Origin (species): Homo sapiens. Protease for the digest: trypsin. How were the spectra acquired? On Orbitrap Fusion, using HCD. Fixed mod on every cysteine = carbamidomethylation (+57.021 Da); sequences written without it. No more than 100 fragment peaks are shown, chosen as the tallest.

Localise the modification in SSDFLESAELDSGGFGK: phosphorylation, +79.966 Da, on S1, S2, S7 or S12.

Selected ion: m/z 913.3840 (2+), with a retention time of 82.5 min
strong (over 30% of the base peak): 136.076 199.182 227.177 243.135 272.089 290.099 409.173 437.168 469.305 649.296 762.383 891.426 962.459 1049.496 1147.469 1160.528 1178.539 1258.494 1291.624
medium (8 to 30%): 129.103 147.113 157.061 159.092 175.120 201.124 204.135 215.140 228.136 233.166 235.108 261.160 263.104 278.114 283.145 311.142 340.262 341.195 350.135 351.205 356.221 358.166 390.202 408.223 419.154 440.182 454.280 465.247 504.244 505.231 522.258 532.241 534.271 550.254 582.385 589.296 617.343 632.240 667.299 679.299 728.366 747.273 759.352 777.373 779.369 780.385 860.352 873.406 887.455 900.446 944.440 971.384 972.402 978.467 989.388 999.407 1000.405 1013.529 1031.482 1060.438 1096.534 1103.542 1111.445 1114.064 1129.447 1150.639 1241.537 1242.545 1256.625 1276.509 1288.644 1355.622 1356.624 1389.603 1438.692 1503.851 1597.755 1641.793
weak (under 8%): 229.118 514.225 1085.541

The site is S12, that is, SSDFLESAELDS(+79.97)GGFGK. Evidence: y6 at 632.240, y8 at 860.352 and y10 at 1060.438. Fits S12. Does not fit S7. The evidence from b3 at 290.099, b4 at 437.168 and y11 at 1147.469 fits S12 and not S2. Ion(s) b3 at 290.099, b4 at 437.168 and y11 at 1147.469: match for S12, no match for S1.

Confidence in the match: near certain, 99%
Labelled peaks: 129.103 = y1-H2O | 147.113 = y1 | 157.061 = b2-H2O | 201.124 = internal LD-CO | 204.135 = y2 | 215.140 = internal LE-CO | 229.118 = internal LD | 233.166 = internal FL-CO | 235.108 = internal DF-CO | 243.135 = internal LE | 261.160 = internal FL | 263.104 = internal DF | 272.089 = b3-H2O | 290.099 = b3 | 350.135 = internal SDF | 351.205 = y3 | 390.202 = internal FLE | 408.223 = y4 | 409.173 = a4 | 419.154 = b4-H2O | 437.168 = b4 | 465.247 = y5 | 505.231 = internal DFLE | 522.258 = a5 | 532.241 = b5-H2O | 534.271 = y6-H3PO4 | 550.254 = b5 | 632.240 = y6 | 649.296 = y7-H3PO4 | 679.299 = b6 | 747.273 = y7 | 762.383 = y8-H3PO4 | 777.373 = y15-H3PO4++ | 860.352 = y8 | 891.426 = y9-H3PO4 | 962.459 = y10-H3PO4 | 971.384 = y9-H2O | 989.388 = y9 | 1049.496 = y11-H3PO4 | 1060.438 = y10 | 1129.447 = y11-H2O | 1147.469 = y11 | 1178.539 = y12-H3PO4 | 1258.494 = y12-H2O | 1276.509 = y12 | 1291.624 = y13-H3PO4 | 1389.603 = y13 | 1438.692 = y14-H3PO4